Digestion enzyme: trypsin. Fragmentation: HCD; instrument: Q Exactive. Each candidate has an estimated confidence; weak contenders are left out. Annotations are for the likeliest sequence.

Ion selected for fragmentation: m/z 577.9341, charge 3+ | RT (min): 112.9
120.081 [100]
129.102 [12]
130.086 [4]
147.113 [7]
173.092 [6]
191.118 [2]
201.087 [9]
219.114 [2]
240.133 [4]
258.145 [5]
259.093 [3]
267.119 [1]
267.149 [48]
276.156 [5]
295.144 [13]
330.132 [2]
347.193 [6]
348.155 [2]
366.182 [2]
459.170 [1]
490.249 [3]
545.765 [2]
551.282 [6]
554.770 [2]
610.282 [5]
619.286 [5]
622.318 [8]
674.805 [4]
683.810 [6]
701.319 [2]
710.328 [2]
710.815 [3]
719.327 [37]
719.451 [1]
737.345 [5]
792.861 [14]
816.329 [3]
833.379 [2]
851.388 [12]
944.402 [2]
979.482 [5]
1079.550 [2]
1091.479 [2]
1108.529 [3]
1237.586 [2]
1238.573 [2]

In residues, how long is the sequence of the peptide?
Length: 15 residues.

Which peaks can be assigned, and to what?
147.113: y1, 276.156: y2, 347.193: y3, 551.282: y5, 622.318: y6, 737.345: y7, 851.388: y8, 979.482: y9, 490.249: y9^2, 1108.529: y10, 554.770: y10^2, 619.286: y11^2, 683.810: y12^2, 719.327: y13^2, 792.861: y14^2, 295.144: b2, 366.182: b3, 129.102: y1-18, 130.086: y1-17, 258.145: y2-18, 833.379: y8-18, 545.765: y10-18^2, 610.282: y11-18^2, 674.805: y12-18^2, 710.328: y13-18^2, 710.815: y13-17^2, 267.149: a2, 173.092: int. AE-28, 191.118: int. FA-28, 201.087: int. AE, 219.114: int. FA, 259.093: int. EE, 330.132: int. AEE, 348.155: int. FAE, 459.170: int. AEEE, 120.081: Imm-F

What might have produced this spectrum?
FFAEEEKNDAGFAEK, probability 99%

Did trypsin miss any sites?
Cleavage did not occur after K7; the total is 1.